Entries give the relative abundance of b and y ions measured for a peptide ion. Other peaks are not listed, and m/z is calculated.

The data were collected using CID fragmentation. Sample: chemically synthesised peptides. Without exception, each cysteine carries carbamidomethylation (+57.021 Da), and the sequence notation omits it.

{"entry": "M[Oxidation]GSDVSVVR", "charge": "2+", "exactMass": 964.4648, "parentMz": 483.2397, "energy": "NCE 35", "peakList": [[175.119,0.121,"y1"],[205.064,0.405,"b2"],[230.648,0.002,"y4²⁺"],[274.187,0.381,"y2"],[280.182,0.009,"y5²⁺"],[292.096,0.102,"b3"],[337.695,0.001,"y6²⁺"],[373.256,0.192,"y3"],[381.211,0.028,"y7²⁺"],[407.123,0.205,"b4"],[409.722,0.003,"y8²⁺"],[460.288,1.000,"y4"],[506.192,0.230,"b5"],[559.356,0.335,"y5"],[593.224,0.032,"b6"],[674.383,0.590,"y6"],[692.292,0.048,"b7"],[761.415,0.265,"y7"],[791.360,0.053,"b8"],[818.437,0.121,"y8"]]}

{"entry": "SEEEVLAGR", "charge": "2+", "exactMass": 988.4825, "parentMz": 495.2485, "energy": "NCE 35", "peakList": [[175.119,0.031,"y1"],[217.082,0.435,"b2"],[232.140,0.423,"y2"],[258.169,0.008,"y5²⁺"],[303.178,0.717,"y3"],[346.124,0.171,"b3"],[387.211,0.091,"y7²⁺"],[416.262,1.000,"y4"],[451.733,0.018,"y8²⁺"],[475.167,0.253,"b4"],[515.330,0.424,"y5"],[574.235,0.492,"b5"],[644.373,0.384,"y6"],[687.320,0.371,"b6"],[758.357,0.318,"b7"],[773.415,0.950,"y7"],[815.378,0.036,"b8"],[902.458,0.001,"y8"]]}

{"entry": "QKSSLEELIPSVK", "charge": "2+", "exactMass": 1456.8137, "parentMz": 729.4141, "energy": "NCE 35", "peakList": [[246.181,0.035,"y2"],[257.161,0.021,"b2"],[333.213,0.039,"y3"],[337.179,0.013,"b6²⁺"],[344.193,0.042,"b3"],[393.242,0.009,"y7²⁺"],[401.701,0.012,"b7²⁺"],[430.266,1.000,"y4"],[431.225,0.181,"b4"],[458.243,0.023,"b8²⁺"],[514.305,0.022,"y9²⁺"],[514.785,0.012,"b9²⁺"],[543.350,0.262,"y5"],[544.309,0.092,"b5"],[563.311,0.025,"b10²⁺"],[601.337,0.091,"y11²⁺"],[606.827,0.024,"b11²⁺"],[656.361,0.291,"b12²⁺"],[656.434,0.291,"y6"],[665.385,0.201,"y12²⁺"],[673.352,0.098,"b6"],[785.477,0.210,"y7"],[802.394,0.030,"b7"],[914.519,0.226,"y8"],[915.478,0.174,"b8"],[1027.603,0.060,"y9"],[1028.562,0.349,"b9"],[1114.635,0.098,"y10"],[1125.615,0.010,"b10"],[1201.667,0.291,"y11"],[1212.647,0.007,"b11"],[1311.715,0.042,"b12"],[1329.762,0.020,"y12"]]}

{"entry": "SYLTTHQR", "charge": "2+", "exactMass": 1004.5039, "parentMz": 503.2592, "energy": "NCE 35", "peakList": [[175.119,0.084,"y1"],[251.103,0.544,"b2"],[271.146,0.019,"y4²⁺"],[303.178,0.148,"y2"],[321.670,0.112,"y5²⁺"],[352.174,0.025,"b6²⁺"],[364.187,0.180,"b3"],[378.212,0.894,"y6²⁺"],[440.236,0.367,"y3"],[459.743,0.136,"y7²⁺"],[465.234,0.132,"b4"],[541.284,0.429,"y4"],[566.282,0.024,"b5"],[642.332,1.000,"y5"],[703.341,0.092,"b6"],[755.416,0.534,"y6"],[831.400,0.091,"b7"],[918.479,0.006,"y7"]]}